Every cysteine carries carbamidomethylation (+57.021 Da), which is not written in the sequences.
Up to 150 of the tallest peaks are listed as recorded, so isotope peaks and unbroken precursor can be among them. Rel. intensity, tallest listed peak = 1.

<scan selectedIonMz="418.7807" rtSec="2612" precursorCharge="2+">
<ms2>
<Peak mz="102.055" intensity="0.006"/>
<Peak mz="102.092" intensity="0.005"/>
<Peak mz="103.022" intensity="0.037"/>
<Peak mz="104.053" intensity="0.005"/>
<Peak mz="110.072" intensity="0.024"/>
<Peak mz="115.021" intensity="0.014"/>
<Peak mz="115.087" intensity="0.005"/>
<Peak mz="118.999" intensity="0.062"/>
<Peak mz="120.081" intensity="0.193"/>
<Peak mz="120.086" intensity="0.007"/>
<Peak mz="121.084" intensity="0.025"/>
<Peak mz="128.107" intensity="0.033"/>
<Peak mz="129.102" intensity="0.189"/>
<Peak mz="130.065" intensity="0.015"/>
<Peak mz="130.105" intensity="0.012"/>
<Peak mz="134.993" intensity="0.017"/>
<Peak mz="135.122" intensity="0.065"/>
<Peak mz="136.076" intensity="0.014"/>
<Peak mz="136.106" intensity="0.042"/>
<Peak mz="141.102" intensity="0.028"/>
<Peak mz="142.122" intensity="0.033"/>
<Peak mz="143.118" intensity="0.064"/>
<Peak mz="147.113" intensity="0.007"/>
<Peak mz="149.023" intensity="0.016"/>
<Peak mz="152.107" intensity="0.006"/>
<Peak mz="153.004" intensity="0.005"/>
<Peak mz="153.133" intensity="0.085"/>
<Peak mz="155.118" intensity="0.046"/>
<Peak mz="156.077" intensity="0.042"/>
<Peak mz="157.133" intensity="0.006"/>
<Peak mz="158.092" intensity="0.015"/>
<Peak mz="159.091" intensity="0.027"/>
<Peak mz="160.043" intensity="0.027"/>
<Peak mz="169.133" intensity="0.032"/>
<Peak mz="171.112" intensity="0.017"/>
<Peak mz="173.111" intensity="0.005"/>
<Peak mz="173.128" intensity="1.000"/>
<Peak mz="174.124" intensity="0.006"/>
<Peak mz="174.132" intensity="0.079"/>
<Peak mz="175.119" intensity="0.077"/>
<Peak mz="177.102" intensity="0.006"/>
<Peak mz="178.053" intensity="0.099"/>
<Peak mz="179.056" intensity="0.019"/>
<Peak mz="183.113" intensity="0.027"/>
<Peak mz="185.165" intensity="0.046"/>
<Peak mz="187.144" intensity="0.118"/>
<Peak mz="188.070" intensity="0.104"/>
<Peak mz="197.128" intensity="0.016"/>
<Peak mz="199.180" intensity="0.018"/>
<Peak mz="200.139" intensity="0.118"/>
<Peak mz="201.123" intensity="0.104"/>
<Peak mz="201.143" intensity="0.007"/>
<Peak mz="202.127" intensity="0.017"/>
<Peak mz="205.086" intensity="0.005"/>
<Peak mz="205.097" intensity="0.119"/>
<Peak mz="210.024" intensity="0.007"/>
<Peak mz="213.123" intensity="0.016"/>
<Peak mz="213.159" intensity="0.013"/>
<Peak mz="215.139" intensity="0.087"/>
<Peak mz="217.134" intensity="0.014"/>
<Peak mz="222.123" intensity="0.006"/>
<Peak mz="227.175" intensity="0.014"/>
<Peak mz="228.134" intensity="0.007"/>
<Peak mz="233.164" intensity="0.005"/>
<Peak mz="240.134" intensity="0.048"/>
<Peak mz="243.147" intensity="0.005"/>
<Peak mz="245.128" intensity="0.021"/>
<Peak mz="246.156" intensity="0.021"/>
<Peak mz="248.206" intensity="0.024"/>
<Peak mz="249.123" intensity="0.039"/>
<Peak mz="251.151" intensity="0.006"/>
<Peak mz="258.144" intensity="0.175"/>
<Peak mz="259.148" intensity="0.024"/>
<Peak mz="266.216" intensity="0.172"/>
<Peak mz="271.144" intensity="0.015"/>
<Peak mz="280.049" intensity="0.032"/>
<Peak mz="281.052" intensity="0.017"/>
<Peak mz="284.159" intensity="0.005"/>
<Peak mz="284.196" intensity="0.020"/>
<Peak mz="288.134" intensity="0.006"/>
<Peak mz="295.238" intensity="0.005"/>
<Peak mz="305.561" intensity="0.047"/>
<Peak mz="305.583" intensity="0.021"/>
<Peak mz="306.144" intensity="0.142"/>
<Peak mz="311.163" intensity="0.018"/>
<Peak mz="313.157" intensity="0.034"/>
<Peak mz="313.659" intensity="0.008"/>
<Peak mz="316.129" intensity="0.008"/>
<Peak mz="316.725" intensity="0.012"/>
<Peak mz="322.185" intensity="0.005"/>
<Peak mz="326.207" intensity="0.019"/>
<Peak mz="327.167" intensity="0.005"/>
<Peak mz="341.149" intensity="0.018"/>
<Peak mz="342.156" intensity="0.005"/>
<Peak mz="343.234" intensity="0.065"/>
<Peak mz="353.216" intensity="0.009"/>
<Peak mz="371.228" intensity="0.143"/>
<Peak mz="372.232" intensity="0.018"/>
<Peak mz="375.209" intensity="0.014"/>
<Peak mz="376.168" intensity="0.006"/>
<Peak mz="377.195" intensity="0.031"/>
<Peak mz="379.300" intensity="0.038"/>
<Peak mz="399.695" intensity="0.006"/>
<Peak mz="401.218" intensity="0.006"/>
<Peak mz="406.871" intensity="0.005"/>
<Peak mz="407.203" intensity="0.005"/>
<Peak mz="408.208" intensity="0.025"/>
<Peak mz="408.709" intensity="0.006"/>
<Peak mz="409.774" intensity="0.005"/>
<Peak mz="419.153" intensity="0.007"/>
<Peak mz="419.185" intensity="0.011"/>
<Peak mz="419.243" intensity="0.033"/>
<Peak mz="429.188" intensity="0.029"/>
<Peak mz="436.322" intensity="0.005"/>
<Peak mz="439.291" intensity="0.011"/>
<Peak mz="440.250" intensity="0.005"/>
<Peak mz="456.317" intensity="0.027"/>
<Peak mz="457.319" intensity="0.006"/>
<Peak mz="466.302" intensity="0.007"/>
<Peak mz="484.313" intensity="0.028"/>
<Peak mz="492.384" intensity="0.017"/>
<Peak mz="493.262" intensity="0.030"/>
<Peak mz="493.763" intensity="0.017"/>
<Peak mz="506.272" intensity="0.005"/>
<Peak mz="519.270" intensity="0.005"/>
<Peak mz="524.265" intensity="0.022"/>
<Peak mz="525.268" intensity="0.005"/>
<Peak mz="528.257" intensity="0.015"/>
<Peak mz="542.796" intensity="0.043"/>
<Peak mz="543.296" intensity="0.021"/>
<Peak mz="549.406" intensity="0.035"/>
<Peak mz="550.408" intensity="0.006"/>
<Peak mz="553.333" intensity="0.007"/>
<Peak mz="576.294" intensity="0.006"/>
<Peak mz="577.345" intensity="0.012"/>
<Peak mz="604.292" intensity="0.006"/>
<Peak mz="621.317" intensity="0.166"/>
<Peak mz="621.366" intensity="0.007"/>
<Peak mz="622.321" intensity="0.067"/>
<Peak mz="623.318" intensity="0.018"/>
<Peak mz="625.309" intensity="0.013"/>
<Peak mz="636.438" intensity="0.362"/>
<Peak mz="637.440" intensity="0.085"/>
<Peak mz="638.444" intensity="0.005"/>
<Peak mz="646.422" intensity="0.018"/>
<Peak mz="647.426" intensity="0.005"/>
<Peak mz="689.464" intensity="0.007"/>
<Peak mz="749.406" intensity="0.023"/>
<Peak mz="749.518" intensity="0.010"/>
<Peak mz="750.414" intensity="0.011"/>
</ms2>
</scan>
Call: SLSGLILK(+6) (confidence 99%)
Molecular formula: C32[13C]6H71N9O11 | Calculated monoisotopic mass: 835.5474 Da | Share of listed intensity explained: 44% | Bonds covered: 7 of 7 | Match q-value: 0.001 | Order not fixed by the main ion series: none
Fragment ions:
* 135.122 = y_1-H2O
* 136.106 = y_1-NH3
* 153.133 = y_1
* 173.128 = a_2
* 174.132 = a_2 13C
* 183.113 = b_2-H2O
* 201.123 = b_2
* 202.127 = b_2 13C
* 240.134 = LSG-H2O internal
* 248.206 = y_2-H2O
* 258.144 = LSG internal
* 259.148 = LSG internal 13C
* 266.216 = y_2
* 284.196 = GLI internal
* 327.167 = b_4-H2O
* 371.228 = LSGL internal
* 372.232 = LSGL internal 13C
* 379.300 = y_3
* 409.774 = p-H2O++
* 440.250 = b_5-H2O
* 492.384 = y_4
* 549.406 = y_5
* 550.408 = y_5 13C
* 553.333 = b_6-H2O
* 636.438 = y_6
* 637.440 = y_6 13C
* 638.444 = y_6 13C2
* 749.518 = y_7

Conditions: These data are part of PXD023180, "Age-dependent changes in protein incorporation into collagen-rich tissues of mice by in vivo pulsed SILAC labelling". Taxonomy: Mus musculus. Experimental condition: treatment: pulsed SILAC heavy lysine diet. Protease: trypsin. MS2 fragmentation method: HCD.